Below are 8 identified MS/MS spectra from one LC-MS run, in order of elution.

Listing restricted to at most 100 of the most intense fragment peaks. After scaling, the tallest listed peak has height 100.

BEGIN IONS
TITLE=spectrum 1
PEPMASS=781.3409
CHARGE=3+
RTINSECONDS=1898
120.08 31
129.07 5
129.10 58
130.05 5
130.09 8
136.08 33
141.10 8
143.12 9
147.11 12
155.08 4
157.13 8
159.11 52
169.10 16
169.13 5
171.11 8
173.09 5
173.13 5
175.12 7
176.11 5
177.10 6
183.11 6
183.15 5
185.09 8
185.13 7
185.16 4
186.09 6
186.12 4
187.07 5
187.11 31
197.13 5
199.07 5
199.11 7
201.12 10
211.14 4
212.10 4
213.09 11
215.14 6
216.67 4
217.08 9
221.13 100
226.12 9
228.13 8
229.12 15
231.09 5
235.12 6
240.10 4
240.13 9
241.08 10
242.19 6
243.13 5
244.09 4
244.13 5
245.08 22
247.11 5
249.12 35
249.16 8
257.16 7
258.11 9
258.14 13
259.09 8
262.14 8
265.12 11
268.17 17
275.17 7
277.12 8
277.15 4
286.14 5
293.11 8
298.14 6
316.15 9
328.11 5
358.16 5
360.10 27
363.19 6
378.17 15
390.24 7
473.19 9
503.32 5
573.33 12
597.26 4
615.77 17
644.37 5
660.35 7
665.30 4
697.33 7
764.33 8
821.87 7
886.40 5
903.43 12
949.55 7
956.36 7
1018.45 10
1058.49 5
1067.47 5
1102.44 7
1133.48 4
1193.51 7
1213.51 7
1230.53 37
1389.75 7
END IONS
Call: TFEYLDEDVPDDNENRDQK (99%)
Precursor mass error: +1.1 ppm | Backbone bonds with an ion: 10 of 18 | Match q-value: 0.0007 | From protein: DnaJ-domain-containing protein (AA0117_g1533, A0A177E0B8) | Order not fixed by the main ion series: T1-F2, Y4-D8, N13-E14, N15-D17
Interpreted peaks: 120.08: Imm-F, 129.10: y1-H2O, 130.09: y1-NH3, 136.08: Imm-Y, 147.11: y1, 221.13: a2, 249.12: b2, 257.16: y2-H2O, 258.14: y2-NH3, 275.17: y2, 328.11: PDD internal, 360.10: DED internal, 378.17: b3, 473.19: LDED internal, 615.77: y10++, 660.35: y5, 665.30: y11++, 886.40: y7-NH3, 903.43: y7, 1018.45: y8, 1133.48: y9, 1213.51: y10-NH3, 1230.53: y10

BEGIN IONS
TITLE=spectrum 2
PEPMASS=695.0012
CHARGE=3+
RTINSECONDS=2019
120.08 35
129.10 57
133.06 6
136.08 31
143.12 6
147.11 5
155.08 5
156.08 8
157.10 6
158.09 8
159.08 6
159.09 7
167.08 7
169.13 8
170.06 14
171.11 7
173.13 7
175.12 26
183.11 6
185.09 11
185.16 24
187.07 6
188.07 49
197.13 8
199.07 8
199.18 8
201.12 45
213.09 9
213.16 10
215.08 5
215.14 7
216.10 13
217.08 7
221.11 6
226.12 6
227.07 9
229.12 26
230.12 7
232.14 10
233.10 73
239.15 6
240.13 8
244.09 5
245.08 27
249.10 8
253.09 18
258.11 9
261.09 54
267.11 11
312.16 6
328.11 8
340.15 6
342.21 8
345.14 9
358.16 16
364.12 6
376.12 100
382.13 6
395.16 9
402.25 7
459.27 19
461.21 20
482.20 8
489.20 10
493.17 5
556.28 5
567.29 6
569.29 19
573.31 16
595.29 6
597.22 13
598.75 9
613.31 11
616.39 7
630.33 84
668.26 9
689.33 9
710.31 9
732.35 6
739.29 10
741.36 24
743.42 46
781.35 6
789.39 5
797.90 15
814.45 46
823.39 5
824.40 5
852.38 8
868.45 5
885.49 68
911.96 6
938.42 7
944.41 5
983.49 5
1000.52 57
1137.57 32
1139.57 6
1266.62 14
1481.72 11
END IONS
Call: MEDIISQEHDAALGNGGLGR (99%)
Precursor mass error: +0.8 ppm | Backbone bonds with an ion: 16 of 19 | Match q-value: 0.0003 | From protein: Alpha-1,4 glucan phosphorylase (AA0117_g8473, A0A177DKS6) | Order not fixed by the main ion series: M1-E2, S6-Q7, G17-L18
Interpreted peaks: 143.12: LG-CO internal, 158.09: y1-NH3, 159.08: DA-CO internal, 171.11: LG internal, 173.13: IS-CO internal, 175.12: y1, 183.11: IS-H2O internal, 187.07: DA internal, 201.12: IS internal, 216.10: SQ internal, 217.08: ED-CO internal, 227.07: ED-H2O internal, 229.12: DI internal, 232.14: y2, 233.10: a2, 245.08: ED internal, 249.10: EH-H2O internal, 253.09: HD internal, 258.11: QE internal, 261.09: b2, 267.11: EH internal, 340.15: EDI-H2O internal, 342.21: DII internal, 345.14: SQE internal, 358.16: EDI internal, 376.12: b3, 402.25: y4, 459.27: y5, 461.21: a4, 482.20: SQEH internal, 489.20: b4, 556.28: y6-NH3, 569.29: y12++, 573.31: y6, 613.31: y7-NH3, 630.33: y7, 732.35: y15-H2O++, 741.36: y15++, 743.42: y8, 789.39: y16-NH3++, 797.90: y16++, 814.45: y9, 885.49: y10, 911.96: y18++, 983.49: y11-NH3, 1000.52: y11, 1137.57: y12, 1266.62: y13, 1481.72: y15

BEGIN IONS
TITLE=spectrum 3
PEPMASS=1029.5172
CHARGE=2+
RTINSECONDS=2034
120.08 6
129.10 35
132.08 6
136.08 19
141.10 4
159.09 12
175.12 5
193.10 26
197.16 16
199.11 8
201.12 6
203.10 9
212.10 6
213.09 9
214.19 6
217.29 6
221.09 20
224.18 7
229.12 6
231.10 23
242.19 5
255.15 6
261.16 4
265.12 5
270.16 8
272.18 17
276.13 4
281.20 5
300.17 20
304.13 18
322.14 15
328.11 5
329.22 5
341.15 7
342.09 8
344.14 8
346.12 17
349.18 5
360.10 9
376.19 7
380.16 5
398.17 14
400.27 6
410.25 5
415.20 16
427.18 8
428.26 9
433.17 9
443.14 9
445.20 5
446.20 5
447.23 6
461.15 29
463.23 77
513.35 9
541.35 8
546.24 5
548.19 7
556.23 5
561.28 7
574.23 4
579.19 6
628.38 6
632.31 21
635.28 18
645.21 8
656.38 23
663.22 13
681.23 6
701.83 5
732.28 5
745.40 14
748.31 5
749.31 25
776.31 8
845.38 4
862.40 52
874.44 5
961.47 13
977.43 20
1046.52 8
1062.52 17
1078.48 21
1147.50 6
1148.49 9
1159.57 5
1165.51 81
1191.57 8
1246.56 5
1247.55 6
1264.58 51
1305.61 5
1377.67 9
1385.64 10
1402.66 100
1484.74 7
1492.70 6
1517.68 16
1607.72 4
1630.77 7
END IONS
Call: KIWLDPNETSEIANANSR (99%)
Precursor mass error: +1.0 ppm | Backbone bonds with an ion: 15 of 17 | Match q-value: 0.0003 | Order not fixed by the main ion series: K1-I2, N16-S17
Interpreted peaks: 159.09: Imm-W, 175.12: y1, 214.19: a2, 224.18: b2-H2O, 242.19: b2, 341.15: PNE internal, 376.19: y3, 400.27: a3, 410.25: b3-H2O, 415.20: WLD internal, 428.26: b3, 447.23: y4, 513.35: a4, 541.35: b4, 561.28: y5, 628.38: a5, 632.31: y6, 656.38: b5, 701.83: y13++, 745.40: y7, 874.44: y8, 961.47: y9, 1062.52: y10, 1191.57: y11, 1305.61: y12, 1385.64: y13-NH3, 1402.66: y13, 1517.68: y14, 1630.77: y15

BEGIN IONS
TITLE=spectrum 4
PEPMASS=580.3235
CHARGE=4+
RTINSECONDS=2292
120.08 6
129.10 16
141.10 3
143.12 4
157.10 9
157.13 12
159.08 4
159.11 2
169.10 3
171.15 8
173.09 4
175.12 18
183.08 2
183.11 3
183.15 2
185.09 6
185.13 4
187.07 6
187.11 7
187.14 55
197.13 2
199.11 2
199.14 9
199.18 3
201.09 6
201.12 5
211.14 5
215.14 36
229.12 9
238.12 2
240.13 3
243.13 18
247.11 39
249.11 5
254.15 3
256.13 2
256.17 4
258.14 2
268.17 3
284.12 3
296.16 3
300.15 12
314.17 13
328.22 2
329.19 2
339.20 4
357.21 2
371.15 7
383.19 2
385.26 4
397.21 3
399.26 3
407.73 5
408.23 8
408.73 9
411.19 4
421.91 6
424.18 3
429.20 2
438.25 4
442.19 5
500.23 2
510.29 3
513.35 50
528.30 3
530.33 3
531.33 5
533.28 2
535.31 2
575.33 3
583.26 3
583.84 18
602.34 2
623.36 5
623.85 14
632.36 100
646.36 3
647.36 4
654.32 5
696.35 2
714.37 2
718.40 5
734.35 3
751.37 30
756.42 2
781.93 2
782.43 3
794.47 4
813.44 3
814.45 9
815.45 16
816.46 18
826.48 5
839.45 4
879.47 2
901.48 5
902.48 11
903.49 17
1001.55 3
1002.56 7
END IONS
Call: TLLEAIDAIDPPSRPTDKPLR (99%)
Precursor mass error: +0.3 ppm | Backbone bonds with an ion: 12 of 20 | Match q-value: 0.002 | Order not fixed by the main ion series: T1-L2, E4-A5, A8-D10, S13-R14, P15-D17, P19-L20
Interpreted peaks: 157.10: PS-CO internal, 157.13: AI-CO internal, 159.08: DA-CO internal, 173.09: EA-CO internal, 175.12: y1, 183.08: EA-H2O internal, 183.15: PL-CO internal, 185.09: PS internal, 185.13: AI internal, 187.07: DA internal, 187.14: a2, 197.13: b2-H2O, 199.11: PT internal, 201.09: EA internal, 201.12: ID-CO internal, 211.14: PL internal, 215.14: b2, 229.12: ID internal, 243.13: LE internal, 296.16: LEA-H2O internal, 300.15: AID internal, 314.17: LEA internal, 328.22: b3, 357.21: y9+++, 385.26: y3, 397.21: AIDP internal, 421.91: y11+++, 429.20: EAID internal, 438.25: PPSR internal, 510.29: b5-H2O, 513.35: y4, 528.30: b5, 535.31: y9++, 575.33: y10-NH3++, 583.84: y10++, 623.36: y11-H2O++, 623.85: y11-NH3++, 632.36: y11++, 654.32: PSRPTD internal, 756.42: b7, 781.93: y14++, 782.43: y14++ M+1, 826.48: y7, 839.45: y15++

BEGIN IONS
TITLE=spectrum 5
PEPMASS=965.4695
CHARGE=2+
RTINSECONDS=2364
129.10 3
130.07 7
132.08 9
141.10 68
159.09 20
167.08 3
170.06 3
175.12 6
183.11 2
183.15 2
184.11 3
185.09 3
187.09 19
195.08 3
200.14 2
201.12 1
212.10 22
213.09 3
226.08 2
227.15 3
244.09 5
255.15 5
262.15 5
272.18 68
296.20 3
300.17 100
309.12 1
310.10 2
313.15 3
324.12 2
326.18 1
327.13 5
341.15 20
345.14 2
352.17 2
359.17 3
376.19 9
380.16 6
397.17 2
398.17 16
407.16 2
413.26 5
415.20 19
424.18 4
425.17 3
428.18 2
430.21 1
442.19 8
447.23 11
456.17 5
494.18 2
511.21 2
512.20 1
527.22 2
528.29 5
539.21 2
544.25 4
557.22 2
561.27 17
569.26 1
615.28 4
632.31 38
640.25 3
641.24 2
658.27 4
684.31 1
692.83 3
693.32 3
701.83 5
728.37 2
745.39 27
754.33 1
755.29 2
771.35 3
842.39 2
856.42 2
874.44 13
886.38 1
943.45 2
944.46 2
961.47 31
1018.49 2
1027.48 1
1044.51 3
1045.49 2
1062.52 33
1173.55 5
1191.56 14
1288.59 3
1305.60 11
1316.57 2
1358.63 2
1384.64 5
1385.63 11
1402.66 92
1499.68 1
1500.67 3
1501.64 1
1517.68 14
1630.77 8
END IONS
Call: IWLDPNETSEIANANSR (99%)
Precursor mass error: +0.8 ppm | Backbone bonds with an ion: 15 of 16 | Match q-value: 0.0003 | Order not fixed by the main ion series: I1-W2
Interpreted peaks: 159.09: Imm-W, 175.12: y1, 184.11: PN-CO internal, 185.09: DP-CO internal, 212.10: PN internal, 213.09: DP internal, 226.08: NE-H2O internal, 244.09: NE internal, 262.15: y2, 272.18: a2, 300.17: b2, 327.13: DPN internal, 341.15: PNE internal, 345.14: NET internal, 359.17: y3-NH3, 376.19: y3, 413.26: b3, 415.20: WLD internal, 430.21: y4-NH3, 442.19: PNET internal, 447.23: y4, 456.17: DPNE internal, 528.29: b4, 544.25: y5-NH3, 561.27: y5, 615.28: y6-NH3, 632.31: y6, 658.27: PNETSE internal, 692.83: y13-H2O++, 693.32: y13-NH3++, 701.83: y13++, 728.37: y7-NH3, 745.39: y7, 856.42: y8-H2O, 874.44: y8, 943.45: y9-H2O, 944.46: y9-H2O M+1, 961.47: y9, 1044.51: y10-H2O, 1045.49: y10-NH3, 1062.52: y10, 1173.55: y11-H2O, 1191.56: y11, 1288.59: y12-NH3, 1305.60: y12, 1384.64: y13-H2O, 1385.63: y13-NH3, 1402.66: y13, 1499.68: y14-H2O, 1517.68: y14, 1630.77: y15

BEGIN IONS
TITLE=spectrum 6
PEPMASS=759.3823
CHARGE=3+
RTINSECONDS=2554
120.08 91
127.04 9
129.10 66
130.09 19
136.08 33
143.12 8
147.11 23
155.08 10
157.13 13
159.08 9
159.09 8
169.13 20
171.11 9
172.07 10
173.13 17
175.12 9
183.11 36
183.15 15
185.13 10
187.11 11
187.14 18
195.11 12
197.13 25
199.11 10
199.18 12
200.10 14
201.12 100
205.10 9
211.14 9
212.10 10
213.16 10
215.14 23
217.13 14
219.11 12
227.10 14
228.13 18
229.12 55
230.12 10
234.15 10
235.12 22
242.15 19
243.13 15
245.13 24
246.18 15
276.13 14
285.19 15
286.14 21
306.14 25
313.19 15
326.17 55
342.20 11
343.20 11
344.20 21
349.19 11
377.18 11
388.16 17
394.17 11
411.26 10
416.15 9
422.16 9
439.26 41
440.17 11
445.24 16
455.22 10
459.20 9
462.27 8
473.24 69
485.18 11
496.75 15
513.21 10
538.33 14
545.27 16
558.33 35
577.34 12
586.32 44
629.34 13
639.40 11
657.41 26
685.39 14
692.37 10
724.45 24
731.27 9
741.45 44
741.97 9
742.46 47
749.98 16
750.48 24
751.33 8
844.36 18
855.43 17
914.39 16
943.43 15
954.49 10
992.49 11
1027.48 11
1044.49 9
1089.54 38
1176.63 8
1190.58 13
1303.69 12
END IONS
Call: LDGGNGFAGAIITPHYDSMLVK (99%)
Precursor mass error: -2.5 ppm | Backbone bonds with an ion: 11 of 21 | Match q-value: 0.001 | Order not fixed by the main ion series: L1-D2, G4-I11, S18-L20
Interpreted peaks: 120.08: Imm-F, 129.10: y1-H2O, 130.09: y1-NH3, 136.08: Imm-Y, 147.11: y1, 200.10: AGA internal, 201.12: a2, 229.12: b2, 242.15: GAI internal, 246.18: y2, 276.13: GFA internal, 286.14: b3, 313.19: AGAI internal, 344.20: MLV internal, 416.15: HYD internal, 440.17: b5-NH3, 496.75: y8++, 513.21: PHYD internal, 545.27: y9++, 577.34: y5, 692.37: y6, 855.43: y7, 992.49: y8, 1089.54: y9, 1190.58: y10, 1303.69: y11

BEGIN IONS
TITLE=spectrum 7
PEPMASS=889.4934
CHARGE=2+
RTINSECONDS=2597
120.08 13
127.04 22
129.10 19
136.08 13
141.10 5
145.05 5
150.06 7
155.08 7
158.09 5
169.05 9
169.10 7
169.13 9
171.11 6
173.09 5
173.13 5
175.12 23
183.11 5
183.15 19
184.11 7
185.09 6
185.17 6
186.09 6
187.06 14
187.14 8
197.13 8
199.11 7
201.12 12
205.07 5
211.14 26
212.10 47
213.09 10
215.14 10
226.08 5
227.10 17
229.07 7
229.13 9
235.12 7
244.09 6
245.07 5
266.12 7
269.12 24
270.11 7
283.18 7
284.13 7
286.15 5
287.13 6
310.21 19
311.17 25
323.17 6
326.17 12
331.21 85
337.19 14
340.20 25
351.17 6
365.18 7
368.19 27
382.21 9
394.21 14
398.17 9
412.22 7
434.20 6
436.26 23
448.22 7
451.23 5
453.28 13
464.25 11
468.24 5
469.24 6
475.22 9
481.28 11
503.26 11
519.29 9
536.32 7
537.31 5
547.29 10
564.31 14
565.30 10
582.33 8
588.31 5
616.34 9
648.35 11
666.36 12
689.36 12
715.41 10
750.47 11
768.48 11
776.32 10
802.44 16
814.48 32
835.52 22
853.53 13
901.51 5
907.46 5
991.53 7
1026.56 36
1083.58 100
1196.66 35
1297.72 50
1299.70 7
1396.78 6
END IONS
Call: IGPNVTIGPDVVIGDGVR (99%)
Precursor mass error: -0.6 ppm | Backbone bonds with an ion: 12 of 17 | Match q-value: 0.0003 | Order not fixed by the main ion series: I1-G2, P3-N4, P9-D10, G14-D15, G16-V17
Interpreted peaks: 158.09: y1-NH3, 171.11: b2, 175.12: y1, 269.12: GPN internal, 270.11: GPD internal, 311.17: PNV internal, 331.21: y3, 365.18: b4-NH3, 368.19: GPNV internal, 382.21: b4, 412.22: PNVT internal, 453.28: a5, 464.25: b5-NH3, 481.28: b5, 503.26: y5, 564.31: b6-H2O, 616.34: y6, 715.41: y7, 814.48: y8, 1026.56: y10, 1083.58: y11, 1196.66: y12, 1297.72: y13, 1396.78: y14

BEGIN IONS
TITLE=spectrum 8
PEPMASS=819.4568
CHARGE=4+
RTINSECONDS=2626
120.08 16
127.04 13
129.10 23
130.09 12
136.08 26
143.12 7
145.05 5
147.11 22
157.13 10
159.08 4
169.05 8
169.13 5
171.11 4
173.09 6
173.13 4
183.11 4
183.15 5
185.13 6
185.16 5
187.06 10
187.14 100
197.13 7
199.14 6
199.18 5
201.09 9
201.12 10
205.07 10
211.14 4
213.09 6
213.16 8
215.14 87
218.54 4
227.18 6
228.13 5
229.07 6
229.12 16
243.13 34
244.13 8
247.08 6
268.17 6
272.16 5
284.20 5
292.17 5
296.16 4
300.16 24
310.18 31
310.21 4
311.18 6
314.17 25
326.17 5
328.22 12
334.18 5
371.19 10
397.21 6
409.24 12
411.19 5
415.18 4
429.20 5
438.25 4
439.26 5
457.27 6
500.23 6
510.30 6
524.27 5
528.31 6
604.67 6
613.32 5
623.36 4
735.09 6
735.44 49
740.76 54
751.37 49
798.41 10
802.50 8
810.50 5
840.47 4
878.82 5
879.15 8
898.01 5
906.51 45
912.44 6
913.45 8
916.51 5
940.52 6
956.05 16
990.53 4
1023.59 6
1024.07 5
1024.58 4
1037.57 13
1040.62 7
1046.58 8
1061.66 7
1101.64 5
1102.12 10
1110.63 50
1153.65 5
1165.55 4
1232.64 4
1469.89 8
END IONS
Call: TLLEAIDAIDPPSRPTDKPLRLPLQDVYK (90%)
Precursor mass error: +0.2 ppm | Backbone bonds with an ion: 12 of 28 | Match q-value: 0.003 | Order not fixed by the main ion series: T1-L2, A8-D10, P11-D17, K18-Q25
Interpreted peaks: 129.10: y1-H2O, 130.09: y1-NH3, 136.08: Imm-Y, 147.11: y1, 157.13: AI-CO internal, 173.09: EA-CO internal, 183.15: PL-CO internal, 185.13: AI internal, 187.14: a2, 197.13: b2-H2O, 199.18: LL-CO internal, 201.09: EA internal, 201.12: ID-CO internal, 211.14: PL internal, 213.09: DP internal, 215.14: b2, 227.18: LL internal, 229.12: ID internal, 243.13: LE internal, 292.17: y2-H2O, 296.16: LEA-H2O internal, 300.16: AID internal, 310.18: y2, 310.21: b3-H2O, 314.17: LEA internal, 326.17: IDP internal, 328.22: b3, 397.21: AIDP internal, 409.24: y3, 415.18: DAID internal, 429.20: EAID internal, 438.25: PPSR internal, 439.26: b4-H2O, 457.27: b4, 510.30: b5-H2O, 524.27: y4, 528.31: b5, 735.44: y12++, 740.76: y19+++, 840.47: y22+++, 878.82: y23+++, 879.15: y23+++ M+1, 916.51: y24+++, 1101.64: y19-H2O++, 1102.12: y19-NH3++, 1110.63: y19++, 1469.89: y12

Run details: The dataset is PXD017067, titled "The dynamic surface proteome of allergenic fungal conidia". The sample: organism: Alternaria alternata; material: resting conidia. enzyme=trypsin. Measurements were performed with Q Exactive as the instrument.